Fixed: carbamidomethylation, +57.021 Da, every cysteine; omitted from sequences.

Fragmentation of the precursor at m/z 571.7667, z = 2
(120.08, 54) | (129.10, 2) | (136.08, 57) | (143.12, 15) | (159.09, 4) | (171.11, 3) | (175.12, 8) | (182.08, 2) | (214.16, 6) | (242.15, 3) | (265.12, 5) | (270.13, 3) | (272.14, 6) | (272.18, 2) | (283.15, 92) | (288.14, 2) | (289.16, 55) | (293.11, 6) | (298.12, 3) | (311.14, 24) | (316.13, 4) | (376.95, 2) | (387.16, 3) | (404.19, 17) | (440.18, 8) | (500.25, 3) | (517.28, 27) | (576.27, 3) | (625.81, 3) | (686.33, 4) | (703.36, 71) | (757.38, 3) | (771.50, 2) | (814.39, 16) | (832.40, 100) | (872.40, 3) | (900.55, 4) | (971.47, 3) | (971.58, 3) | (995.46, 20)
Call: FYEWIDNR, 99%
Modifications: none; Chemical formula: C54H71N13O15; Calculated mass: 1141.5193 Da; Mass error: -0.4 ppm; Bond coverage: 7 of 7; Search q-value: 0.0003; Precursor neutral mass: 1141.519 Da
Labelled peaks: 175.12 -> y1 +R | 289.16 -> y2 +N | 404.19 -> y3 +D | 517.28 -> y4 +I | 703.36 -> y5 +W | 832.40 -> y6 +E | 995.46 -> y7 +Y | 311.14 -> b2 +FY | 440.18 -> b3 +E | 272.14 -> y2-NH3 | 387.16 -> y3-NH3 | 500.25 -> y4-NH3 | 686.33 -> y5-NH3 | 814.39 -> y6-H2O | 283.15 -> a2 | 265.12 -> YE-CO internal | 288.14 -> EW-CO internal | 293.11 -> YE internal | 298.12 -> EW-H2O internal | 316.13 -> EW internal | 120.08 -> imm F | 136.08 -> imm Y | 159.09 -> imm W

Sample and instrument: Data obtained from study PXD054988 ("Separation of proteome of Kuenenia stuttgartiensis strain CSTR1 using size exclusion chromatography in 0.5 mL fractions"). Species: Candidatus Kuenenia stuttgartensis. The proteins had been digested by trypsin. Instrument: Orbitrap Fusion (fragmentation by HCD).